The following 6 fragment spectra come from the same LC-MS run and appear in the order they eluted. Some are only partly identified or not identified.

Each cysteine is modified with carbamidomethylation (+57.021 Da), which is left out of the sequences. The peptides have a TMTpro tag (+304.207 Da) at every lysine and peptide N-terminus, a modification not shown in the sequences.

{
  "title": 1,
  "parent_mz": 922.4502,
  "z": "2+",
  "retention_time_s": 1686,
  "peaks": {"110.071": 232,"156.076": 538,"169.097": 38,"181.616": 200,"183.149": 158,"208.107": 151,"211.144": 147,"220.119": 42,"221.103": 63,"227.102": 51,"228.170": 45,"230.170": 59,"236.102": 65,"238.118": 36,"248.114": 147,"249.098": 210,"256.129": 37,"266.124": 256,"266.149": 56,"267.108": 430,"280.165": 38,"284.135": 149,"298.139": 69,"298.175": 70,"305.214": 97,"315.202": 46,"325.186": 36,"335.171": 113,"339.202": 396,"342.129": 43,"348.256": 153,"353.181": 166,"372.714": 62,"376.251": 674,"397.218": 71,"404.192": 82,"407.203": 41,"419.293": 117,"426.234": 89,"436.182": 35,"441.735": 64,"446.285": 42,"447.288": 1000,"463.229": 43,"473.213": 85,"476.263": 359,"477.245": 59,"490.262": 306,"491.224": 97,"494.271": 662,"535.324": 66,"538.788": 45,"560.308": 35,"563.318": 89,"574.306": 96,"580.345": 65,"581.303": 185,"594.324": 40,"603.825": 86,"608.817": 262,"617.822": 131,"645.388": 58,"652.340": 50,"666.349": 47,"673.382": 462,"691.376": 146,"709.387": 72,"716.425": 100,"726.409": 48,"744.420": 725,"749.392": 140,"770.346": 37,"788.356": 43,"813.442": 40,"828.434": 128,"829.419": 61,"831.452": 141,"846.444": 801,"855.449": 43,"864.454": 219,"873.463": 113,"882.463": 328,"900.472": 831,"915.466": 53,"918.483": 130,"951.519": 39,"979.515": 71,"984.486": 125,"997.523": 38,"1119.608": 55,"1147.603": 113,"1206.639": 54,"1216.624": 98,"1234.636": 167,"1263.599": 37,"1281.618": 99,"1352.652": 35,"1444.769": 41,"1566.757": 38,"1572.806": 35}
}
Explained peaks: 110.071 Imm-H | 156.076 y1 | 169.097 AP internal | 183.149 PL-CO internal | 211.144 PL internal | 227.102 PE internal | 238.118 PAS-H2O internal | 256.129 PAS internal | 266.124 y2-H2O | 266.149 PPA internal | 267.108 y2-NH3 | 280.165 SPL-H2O internal | 284.135 y2 | 298.139 APE internal | 298.175 SPL internal | 305.214 tag ion | 339.202 PLQ internal | 348.256 a1 | 353.181 PPAS internal | 376.251 b1 | 397.218 y3 | 419.293 a2 | 426.234 SPLQ internal | 447.288 b2 | 476.263 y4-H2O | 477.245 y4-NH3 | 494.271 y4 | 563.318 PPASPL internal | 581.303 y5 | 594.324 PASPLQ internal | 645.388 a4 | 652.340 y6 | 673.382 b4 | 716.425 a5 | 726.409 b5-H2O | 744.420 b5 | 749.392 y7 | 813.442 b6-H2O | 828.434 y8-H2O | 829.419 y8-NH3 | 831.452 b6 | 846.444 y8 | 873.463 precursor-H3PO4^2 | 900.472 b7-H3PO4 | 915.466 y9-H3PO4 | 997.523 b8-H3PO4 | 1263.599 b10
Proposed peptides: {"AAPEASS[Phospho]PPASPLQH": "high, 99%"}
Modifications: phosphorylation on S7; Chemical formula: C71[13C]7H124N19[15N]2O28P; Matched intensity: 68%; Bonds covered: 13 of 14; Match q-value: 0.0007; Termini: one end was not made by the enzyme; Stretches of unproven order: P3-E4

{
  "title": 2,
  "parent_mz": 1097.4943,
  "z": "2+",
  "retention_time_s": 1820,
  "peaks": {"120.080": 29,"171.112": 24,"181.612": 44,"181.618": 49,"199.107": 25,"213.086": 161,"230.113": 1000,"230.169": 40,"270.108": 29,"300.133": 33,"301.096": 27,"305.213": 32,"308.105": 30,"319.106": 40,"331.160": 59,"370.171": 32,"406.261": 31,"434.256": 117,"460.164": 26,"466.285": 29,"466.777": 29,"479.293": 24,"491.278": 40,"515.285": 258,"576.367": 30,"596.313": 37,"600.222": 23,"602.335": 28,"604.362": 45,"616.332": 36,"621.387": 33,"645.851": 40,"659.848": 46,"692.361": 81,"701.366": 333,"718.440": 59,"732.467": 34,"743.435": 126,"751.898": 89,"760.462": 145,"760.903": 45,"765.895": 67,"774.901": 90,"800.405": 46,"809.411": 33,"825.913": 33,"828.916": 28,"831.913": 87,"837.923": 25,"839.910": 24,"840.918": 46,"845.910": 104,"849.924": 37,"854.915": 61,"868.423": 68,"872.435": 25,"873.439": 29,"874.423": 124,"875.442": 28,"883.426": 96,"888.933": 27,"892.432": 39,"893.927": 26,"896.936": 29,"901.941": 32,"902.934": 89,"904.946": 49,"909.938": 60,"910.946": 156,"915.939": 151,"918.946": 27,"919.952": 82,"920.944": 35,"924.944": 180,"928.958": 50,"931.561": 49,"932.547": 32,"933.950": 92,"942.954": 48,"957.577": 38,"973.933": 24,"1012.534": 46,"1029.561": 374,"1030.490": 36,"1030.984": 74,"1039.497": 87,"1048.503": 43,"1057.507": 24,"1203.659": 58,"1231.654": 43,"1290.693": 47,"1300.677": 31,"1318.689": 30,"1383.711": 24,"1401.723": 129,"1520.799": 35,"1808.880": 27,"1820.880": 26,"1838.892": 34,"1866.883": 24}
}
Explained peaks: 120.080 Imm-F | 171.112 GL internal | 199.107 TP internal | 213.086 y2-NH3 | 230.113 y2 | 270.108 PGD internal | 301.096 CGT-H2O internal | 305.213 tag ion | 308.105 FC internal | 319.106 CGT internal | 331.160 y3 | 370.171 y4-H2O | 406.261 a1 | 434.256 b1 | 491.278 b2 | 576.367 a3 | 604.362 b3 | 616.332 b9^2 | 659.848 b10^2 | 701.366 b11-H3PO4^2 | 732.467 a4 | 743.435 b4-NH3 | 760.462 b4 | 774.901 b12-H3PO4^2 | 854.915 b13-H3PO4^2 | 883.426 b14-H3PO4^2 | 933.950 b15-H3PO4^2 | 973.933 b15-H2O^2 | 1012.534 b7-NH3 | 1029.561 b7 | 1048.503 precursor-H3PO4^2 | 1203.659 a9 | 1231.654 b9 | 1290.693 a10 | 1300.677 b10-H2O | 1318.689 b10 | 1401.723 b11-H3PO4 | 1866.883 b15-H3PO4
Proposed peptides: {"EGLRPGDTTST[Phospho]FCGTPN": "high, 98%"}
Modifications: phosphorylation on T11; Chemical formula: C82[13C]7H142N23[15N]2O35PS; Matched intensity: 52%; Bonds covered: 9 of 16; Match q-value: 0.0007; Termini: one end was not made by the enzyme; Stretches of unproven order: P5-D7, T11-G14, P16-N17

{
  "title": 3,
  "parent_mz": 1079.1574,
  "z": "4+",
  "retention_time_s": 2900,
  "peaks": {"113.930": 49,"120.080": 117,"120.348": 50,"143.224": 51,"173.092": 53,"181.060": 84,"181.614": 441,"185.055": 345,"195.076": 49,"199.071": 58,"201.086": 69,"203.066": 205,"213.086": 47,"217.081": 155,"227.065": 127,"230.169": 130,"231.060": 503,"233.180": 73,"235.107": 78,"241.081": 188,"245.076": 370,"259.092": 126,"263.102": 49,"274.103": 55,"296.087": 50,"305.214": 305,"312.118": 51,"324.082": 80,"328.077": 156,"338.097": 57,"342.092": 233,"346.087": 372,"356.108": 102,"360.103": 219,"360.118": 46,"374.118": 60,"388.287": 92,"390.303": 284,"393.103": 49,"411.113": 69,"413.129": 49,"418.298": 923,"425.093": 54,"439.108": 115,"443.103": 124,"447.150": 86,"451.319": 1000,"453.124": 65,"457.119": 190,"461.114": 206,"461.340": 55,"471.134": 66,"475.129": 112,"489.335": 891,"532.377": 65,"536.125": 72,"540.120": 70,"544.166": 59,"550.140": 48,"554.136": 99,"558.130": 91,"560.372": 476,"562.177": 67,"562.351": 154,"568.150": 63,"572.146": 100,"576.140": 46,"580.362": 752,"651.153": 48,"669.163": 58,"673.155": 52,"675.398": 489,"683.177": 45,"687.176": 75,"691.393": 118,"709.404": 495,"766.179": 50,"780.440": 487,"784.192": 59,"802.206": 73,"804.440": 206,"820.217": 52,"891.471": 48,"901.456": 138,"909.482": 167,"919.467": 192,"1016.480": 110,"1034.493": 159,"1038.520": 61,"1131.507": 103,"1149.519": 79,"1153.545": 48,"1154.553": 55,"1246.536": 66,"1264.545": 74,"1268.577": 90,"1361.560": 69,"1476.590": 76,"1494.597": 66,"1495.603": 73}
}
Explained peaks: none made
Proposed peptides: no reliable match

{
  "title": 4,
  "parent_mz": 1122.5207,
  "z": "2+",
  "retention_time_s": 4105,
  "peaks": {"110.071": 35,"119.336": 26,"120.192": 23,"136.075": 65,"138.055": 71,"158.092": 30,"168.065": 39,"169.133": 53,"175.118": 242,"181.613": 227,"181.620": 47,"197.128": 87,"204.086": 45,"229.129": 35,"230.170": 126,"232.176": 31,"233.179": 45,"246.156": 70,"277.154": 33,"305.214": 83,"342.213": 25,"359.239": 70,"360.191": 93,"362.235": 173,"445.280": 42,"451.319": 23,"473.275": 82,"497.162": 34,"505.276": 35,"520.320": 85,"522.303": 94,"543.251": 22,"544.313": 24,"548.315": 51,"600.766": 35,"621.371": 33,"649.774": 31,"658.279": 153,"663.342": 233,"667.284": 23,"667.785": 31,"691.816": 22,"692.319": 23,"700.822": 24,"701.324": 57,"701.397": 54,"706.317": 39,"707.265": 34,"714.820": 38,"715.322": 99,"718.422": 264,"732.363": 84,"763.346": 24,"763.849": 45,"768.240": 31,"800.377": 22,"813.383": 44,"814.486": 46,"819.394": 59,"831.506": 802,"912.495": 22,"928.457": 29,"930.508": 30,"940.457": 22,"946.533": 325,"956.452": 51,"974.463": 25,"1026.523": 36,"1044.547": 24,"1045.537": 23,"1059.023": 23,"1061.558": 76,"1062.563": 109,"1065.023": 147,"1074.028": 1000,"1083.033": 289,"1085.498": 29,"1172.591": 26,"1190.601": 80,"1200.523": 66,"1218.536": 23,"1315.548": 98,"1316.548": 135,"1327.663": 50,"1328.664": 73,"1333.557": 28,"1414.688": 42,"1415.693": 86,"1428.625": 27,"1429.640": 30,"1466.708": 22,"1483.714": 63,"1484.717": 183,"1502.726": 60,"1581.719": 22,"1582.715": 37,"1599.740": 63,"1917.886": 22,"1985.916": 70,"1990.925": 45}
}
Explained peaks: 110.071 Imm-H | 136.075 Imm-Y | 158.092 y1-NH3 | 169.133 PV-CO internal | 175.118 y1 | 197.128 PV internal | 229.129 y2-NH3 | 246.156 y2 | 277.154 YL internal | 305.214 tag ion | 342.213 y3-NH3 | 359.239 y3 | 360.191 PVY internal | 362.235 b1 | 473.275 LPVY internal | 497.162 HEDD internal | 505.276 y4-NH3 | 520.320 a2 | 522.303 y4 | 544.313 PVYLA internal | 548.315 b2 | 600.766 b8-H3PO4^2 | 621.371 y5 | 658.279 b9-H3PO4^2 | 663.342 b3 | 701.397 y6-NH3 | 707.265 b9^2 | 714.820 b10-H3PO4^2 | 718.422 y6 | 732.363 b4-H3PO4 | 763.346 b11-H3PO4^2 | 814.486 y7-NH3 | 819.394 b5-H3PO4 | 831.506 y7 | 946.533 y8 | 956.452 b6-H3PO4 | 1061.558 y9 | 1085.498 b7-H3PO4 | 1172.591 y10-H2O | 1190.601 y10 | 1200.523 b8-H3PO4 | 1315.548 b9-H3PO4 | 1316.548 b9-H3PO4 M+1 | 1327.663 y11 | 1328.664 y11 M+1 | 1414.688 y12 | 1428.625 b10-H3PO4 | 1429.640 b10-H3PO4 M+1 | 1483.714 y13-H3PO4
Proposed peptides: {"GWDS[Phospho]SHEDDLPVYLAR": "high, 98%"}
Modifications: phosphorylation on S4; Chemical formula: C90[13C]7H144N23[15N]2O34P; Matched intensity: 55%; Bonds covered: 15 of 15; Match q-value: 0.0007; Stretches of unproven order: none

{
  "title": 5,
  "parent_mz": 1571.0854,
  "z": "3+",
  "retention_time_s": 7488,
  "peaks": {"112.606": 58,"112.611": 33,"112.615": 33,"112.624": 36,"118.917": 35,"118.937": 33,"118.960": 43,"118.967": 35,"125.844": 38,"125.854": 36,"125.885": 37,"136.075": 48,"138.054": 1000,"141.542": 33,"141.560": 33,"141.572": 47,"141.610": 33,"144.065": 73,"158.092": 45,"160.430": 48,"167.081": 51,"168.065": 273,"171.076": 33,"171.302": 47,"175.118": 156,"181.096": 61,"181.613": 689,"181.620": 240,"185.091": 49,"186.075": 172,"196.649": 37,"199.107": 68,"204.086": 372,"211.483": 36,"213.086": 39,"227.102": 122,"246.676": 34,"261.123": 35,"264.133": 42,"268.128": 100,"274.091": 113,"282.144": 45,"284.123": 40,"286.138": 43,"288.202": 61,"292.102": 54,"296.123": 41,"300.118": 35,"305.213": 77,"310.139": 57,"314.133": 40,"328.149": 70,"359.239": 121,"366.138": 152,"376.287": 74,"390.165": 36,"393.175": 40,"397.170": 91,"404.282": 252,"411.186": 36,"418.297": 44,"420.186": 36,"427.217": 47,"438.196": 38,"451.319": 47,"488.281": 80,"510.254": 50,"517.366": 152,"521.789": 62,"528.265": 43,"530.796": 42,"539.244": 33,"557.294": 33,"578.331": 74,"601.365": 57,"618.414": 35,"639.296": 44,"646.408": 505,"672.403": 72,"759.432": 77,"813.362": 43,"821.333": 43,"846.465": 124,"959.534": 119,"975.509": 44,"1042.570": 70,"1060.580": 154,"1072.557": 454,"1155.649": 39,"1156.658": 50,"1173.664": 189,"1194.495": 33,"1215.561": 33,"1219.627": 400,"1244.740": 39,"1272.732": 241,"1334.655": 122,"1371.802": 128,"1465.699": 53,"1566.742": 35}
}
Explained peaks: 136.075 Imm-Y | 158.092 y1-NH3 | 175.118 y1 | 268.128 PST-H2O internal | 286.138 PST internal | 288.202 y2 | 296.123 EPS-H2O internal | 305.213 tag ion | 310.139 ETP-H2O internal | 314.133 EPS internal | 328.149 ETP internal | 359.239 y3 | 376.287 a1 | 390.165 YPE internal | 404.282 b1 | 411.186 PEPS internal | 427.217 LEPS internal | 488.281 y4 | 517.366 b2 | 528.265 y10-NH3^2 | 601.365 y5 | 618.414 a3 | 646.408 b3 | 672.403 y6 | 759.432 y7 | 846.465 y8 | 959.534 b6 | 975.509 y9 | 1042.570 b7-H2O | 1060.580 b7 | 1072.557 y10 | 1155.649 b8-H2O | 1156.658 b8-H2O M+1 | 1173.664 b8 | 1219.627 y11 | 1244.740 a9 | 1272.732 b9 | 1334.655 y12 | 1371.802 b10 | 1465.699 y13 | 1566.742 y14
Proposed peptides: {"VLEPSETLVVSSETPTEVYPEPSTS[Phospho]TTMDFPESSAIEALR selected as M+1": "very low, 25%", "VLEPSETLVVSSETPTEVYPEPS[Phospho]TSTTMDFPESSAIEALR selected as M+1": "very low, 20%", "VLEPSETLVVSSET[Phospho]PTEVYPEPSTSTTMDFPESSAIEALR selected as M+1": "very low, 20%", "VLEPSETLVVSSETPTEVYPEPST[Phospho]STTMDFPESSAIEALR selected as M+1": "very low, 10%"}
The site of the modification is ambiguous.

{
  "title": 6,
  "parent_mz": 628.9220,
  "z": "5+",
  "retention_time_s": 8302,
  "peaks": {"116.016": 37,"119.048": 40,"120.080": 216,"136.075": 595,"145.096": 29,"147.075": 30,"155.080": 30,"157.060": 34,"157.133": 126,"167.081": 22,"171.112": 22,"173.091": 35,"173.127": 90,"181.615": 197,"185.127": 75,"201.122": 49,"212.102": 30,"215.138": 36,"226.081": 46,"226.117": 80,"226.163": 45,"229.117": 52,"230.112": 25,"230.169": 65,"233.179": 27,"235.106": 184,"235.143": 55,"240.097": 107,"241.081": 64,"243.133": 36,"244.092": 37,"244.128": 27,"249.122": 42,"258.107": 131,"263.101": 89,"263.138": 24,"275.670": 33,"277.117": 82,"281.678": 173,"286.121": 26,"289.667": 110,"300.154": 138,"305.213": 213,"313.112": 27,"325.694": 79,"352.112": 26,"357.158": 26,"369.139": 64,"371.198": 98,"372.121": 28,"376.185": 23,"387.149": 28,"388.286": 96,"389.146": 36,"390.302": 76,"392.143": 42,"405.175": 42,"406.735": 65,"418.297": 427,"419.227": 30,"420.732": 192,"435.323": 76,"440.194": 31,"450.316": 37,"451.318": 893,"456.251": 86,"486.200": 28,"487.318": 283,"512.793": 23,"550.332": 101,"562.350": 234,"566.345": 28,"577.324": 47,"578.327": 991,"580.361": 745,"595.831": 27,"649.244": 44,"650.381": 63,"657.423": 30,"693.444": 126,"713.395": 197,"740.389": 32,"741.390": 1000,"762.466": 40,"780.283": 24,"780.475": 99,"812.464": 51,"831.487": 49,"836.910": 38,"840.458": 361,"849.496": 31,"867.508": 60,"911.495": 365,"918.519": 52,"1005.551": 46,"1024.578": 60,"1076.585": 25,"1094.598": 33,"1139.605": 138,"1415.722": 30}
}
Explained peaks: none made
Proposed peptides: none found

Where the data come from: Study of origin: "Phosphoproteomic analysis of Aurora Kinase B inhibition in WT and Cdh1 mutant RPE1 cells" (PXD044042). Sample organism: Homo sapiens. Urea lysis, reduction/alkylation, LysC/trypsin digestion, TMT16 labelling, pooling, Fe-NTA phosphopeptide enrichment, StageTip desalting; hrMS2 on Orbitrap Eclipse (flow-through fractionated by basic reverse phase for RTS-SPS-MS3). Digestion protease: trypsin. Spectra were recorded on Orbitrap Eclipse using HCD fragmentation.